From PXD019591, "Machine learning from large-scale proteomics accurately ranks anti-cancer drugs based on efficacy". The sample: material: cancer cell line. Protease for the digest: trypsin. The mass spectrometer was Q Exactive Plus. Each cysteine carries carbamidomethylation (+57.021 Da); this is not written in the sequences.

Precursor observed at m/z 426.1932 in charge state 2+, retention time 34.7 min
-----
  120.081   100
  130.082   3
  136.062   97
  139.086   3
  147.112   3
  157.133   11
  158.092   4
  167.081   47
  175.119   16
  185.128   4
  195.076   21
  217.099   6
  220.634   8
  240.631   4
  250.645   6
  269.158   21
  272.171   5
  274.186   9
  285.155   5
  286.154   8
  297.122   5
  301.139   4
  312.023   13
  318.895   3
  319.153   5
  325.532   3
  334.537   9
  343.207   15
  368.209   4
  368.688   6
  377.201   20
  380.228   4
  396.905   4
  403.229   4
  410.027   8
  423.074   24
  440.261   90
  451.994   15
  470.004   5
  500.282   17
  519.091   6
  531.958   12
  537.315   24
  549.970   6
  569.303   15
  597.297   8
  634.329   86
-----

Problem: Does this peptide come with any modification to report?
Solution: Yep: phosphorylation on S2.

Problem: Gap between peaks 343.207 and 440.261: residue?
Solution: Gap of 97.054 observed, consistent with residue mass 97.053 for proline (P).

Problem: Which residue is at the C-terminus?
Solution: Arginine, R.

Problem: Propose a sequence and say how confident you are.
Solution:
* FS[Phospho]PPPAR (0.95)

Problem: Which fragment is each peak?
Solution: 120.081 is imm(F); 440.261 is y4; 537.315 is y5; 269.158 is y5++; 377.201 is precursor-H3PO4++; 175.119 is y1; 343.207 is y3; 220.634 is y4++; 217.099 is b2-H3PO4; 158.092 is y1-NH3

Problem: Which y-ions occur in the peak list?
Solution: y1, y3, y4 and y5.